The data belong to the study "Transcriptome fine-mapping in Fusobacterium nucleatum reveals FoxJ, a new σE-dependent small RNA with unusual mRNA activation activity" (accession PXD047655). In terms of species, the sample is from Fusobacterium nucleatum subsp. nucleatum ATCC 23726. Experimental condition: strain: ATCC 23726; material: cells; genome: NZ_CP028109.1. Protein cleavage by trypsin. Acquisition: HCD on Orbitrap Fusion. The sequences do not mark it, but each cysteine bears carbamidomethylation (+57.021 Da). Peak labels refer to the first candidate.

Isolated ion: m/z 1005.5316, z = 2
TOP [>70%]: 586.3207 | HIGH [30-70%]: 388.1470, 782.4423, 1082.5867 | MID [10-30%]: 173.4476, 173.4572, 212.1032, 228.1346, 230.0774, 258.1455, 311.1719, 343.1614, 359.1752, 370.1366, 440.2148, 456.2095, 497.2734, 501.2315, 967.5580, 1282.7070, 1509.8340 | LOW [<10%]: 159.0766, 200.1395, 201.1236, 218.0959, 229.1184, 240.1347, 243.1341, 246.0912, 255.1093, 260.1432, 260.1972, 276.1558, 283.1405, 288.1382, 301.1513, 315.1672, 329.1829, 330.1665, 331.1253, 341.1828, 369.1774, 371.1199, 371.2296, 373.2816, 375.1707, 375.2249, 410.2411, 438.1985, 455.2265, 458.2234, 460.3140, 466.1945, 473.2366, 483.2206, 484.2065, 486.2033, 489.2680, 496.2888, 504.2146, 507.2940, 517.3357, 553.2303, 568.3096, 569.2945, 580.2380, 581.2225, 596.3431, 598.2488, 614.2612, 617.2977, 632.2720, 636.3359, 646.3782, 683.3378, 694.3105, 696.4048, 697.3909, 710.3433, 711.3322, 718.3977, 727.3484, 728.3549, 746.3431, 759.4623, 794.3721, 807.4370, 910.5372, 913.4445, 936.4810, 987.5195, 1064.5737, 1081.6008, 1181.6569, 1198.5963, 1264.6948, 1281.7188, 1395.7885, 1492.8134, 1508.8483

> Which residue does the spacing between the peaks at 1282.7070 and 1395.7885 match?
The residue matching the gap of 113.0815 is leucine or isoleucine (L/I), residue mass 113.0841.

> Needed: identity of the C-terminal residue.
Lysine, i.e. K.

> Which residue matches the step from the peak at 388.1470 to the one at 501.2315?
Spacing 113.0845 -> leucine or isoleucine (L/I), residue mass 113.0841.

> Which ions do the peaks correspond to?
ion	m/z
y2+	276.1558
y3+	375.2249
y4+	489.2680
y5+	586.3207
y7+	782.4423
y8+	910.5372
y9+	967.5580
y10+	1082.5867
y11+	1181.6569
y12+	1282.7070
y13+	1395.7885
y14+	1509.8340
b2+	159.0766
b4+	388.1470
b5+	501.2315
b7+	728.3549
y2-H2O+	258.1455
y5-H2O+	568.3096
y5-NH3+	569.2945
y10-H2O+	1064.5737
y12-H2O+	1264.6948
y14-NH3+	1492.8134
b3-H2O+	255.1093
b4-H2O+	370.1366
b4-NH3+	371.1199
b5-H2O+	483.2206
b5-NH3+	484.2065
b6-NH3+	598.2488
b7-H2O+	710.3433
b7-NH3+	711.3322
a5+	473.2366
int IN-CO	200.1395
int TV	201.1236
int PN	212.1032
int IN	228.1346
int DI	229.1184
int ND	230.0774
int N(+0.98)GK	301.1513
int VPN	311.1719
int NIT	329.1829
int TND	331.1253
int NDI	343.1614
int VPNV	410.2411
int PNVE	440.2148
int PVPNV	507.2940
int PVPNVE	636.3359

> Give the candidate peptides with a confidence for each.
1. GTNDINITVN(+0.98)GKPVPNVEK	0.98

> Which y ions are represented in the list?
y2, y3, y4, y5, y7, y8, y9, y10, y11, y12, y13 and y14.